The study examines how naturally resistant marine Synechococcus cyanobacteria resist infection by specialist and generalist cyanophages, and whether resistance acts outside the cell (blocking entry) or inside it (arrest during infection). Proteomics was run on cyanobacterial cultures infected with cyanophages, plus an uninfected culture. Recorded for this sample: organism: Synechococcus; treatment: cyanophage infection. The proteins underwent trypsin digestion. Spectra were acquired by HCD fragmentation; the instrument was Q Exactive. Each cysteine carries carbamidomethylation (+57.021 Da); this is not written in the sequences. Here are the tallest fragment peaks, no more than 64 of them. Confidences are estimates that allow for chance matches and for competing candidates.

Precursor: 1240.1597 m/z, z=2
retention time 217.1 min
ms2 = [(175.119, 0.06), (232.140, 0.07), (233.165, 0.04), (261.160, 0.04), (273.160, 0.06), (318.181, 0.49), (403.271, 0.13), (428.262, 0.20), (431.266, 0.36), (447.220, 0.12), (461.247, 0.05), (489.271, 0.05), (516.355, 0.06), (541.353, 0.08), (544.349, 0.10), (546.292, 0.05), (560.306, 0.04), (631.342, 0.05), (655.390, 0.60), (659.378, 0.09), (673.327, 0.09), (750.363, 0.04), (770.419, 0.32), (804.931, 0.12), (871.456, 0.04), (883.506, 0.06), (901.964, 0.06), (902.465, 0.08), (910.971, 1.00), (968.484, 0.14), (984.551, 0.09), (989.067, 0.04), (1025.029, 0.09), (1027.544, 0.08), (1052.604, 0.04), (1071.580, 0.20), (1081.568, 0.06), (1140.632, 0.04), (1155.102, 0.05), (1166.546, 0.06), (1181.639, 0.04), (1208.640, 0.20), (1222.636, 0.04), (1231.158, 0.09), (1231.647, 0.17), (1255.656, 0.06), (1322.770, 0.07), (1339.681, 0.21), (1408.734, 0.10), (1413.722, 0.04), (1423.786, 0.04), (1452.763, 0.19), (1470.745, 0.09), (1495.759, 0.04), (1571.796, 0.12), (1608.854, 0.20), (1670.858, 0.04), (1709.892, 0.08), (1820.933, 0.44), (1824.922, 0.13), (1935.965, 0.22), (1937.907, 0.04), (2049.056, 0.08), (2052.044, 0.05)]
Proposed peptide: GLFIIDPDGVIMHSTIN(deam)NLPVGR - high
PTMs: deamidation on N17; Theoretical neutral mass: 2478.2941 Da; Mass error: +4.3 ppm; Explained intensity: 84%; Observed mass: 2478.305 Da; Stretches of unproven order: G1-L2, P7-D8, G9-V10, N18-L19, P20-V21
Explained peaks:
y17(2+)	910.971
y6	655.390
b3	318.181
y17	1820.933
b4	431.266
y7	770.419
y18	1935.965
y12	1339.681
y11	1208.640
y15	1608.854
y4	428.262
y10	1071.580
y13	1452.763
precursor-NH3(2+)	1231.647
y18(2+)	968.484
b17	1824.922
a4	403.271
y15(2+)	804.931
b13	1408.734
b5	544.349
precursor-H2O(2+)	1231.158
b6	659.378
y19(2+)	1025.029
y9	984.551
y19	2049.056
y17-NH3(2+)	902.465
b16	1709.892
b10	1027.544
y2	232.140
y20(2+)	1081.568
y17-H2O(2+)	901.964
y1	175.119
a5	516.355
y8	883.506
y21(2+)	1155.102
b19	2052.044
int(FIID)	489.271
b11	1140.632
int(LF-CO)	233.165
b8	871.456
b14	1495.759
int(LF)	261.160